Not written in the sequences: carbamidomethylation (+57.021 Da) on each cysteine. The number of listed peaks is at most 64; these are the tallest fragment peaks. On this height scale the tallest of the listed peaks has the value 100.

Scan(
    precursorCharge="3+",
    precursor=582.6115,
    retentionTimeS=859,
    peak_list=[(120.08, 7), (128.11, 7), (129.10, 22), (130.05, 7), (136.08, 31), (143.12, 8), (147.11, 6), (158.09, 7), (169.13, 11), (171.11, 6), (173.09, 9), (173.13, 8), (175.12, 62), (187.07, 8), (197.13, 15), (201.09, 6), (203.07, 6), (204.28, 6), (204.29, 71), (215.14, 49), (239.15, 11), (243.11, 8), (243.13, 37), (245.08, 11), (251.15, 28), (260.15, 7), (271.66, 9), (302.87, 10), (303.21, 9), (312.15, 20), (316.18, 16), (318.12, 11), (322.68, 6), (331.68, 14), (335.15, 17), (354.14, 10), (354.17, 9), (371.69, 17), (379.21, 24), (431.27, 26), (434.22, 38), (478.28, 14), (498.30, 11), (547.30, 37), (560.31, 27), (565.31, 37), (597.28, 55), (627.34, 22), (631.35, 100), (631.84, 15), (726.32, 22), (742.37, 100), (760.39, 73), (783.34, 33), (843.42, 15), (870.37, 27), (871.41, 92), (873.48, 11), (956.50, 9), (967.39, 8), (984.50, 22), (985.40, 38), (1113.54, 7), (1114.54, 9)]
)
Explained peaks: 136.08 Y immonium, 158.09 y1-17, 175.12 y1, 251.15 b2, 312.15 int. PVD, 318.12 y2-17, 322.68 b6-18^2+, 331.68 b6^2+, 335.15 y2, 379.21 b3, 434.22 y3, 478.28 b4, 547.30 b5-18, 565.31 b5, 597.28 y4, 726.32 y5, 783.34 y6, 870.37 y7, 967.39 y8-18, 985.40 y8
Plausible peptides:
- LHQVSPVDSGEYVCR - confident
Elemental formula: C74H116N22O25S
Calculated mass: 1744.8203 Da
Mass error: -4.3 ppm
Cleavages seen: 13 of 14
Observed mass: 1744.813 Da

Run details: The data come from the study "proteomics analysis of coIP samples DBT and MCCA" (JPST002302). Sampled organism(s): Mus musculus. Heart lysates in RIPA buffer immunoprecipitated with anti-DBT, anti-MCCA or IgG on protein G beads; tryptic peptides analysed label-free by nanoLC C18 on Q Exactive HF, positive ESI, data-dependent acquisition. Conditions of this sample: genotype: wild type; treatment: anti-MCCA antibody pull-down. Peptides were produced with trypsin as the protease. The fragments were produced by HCD.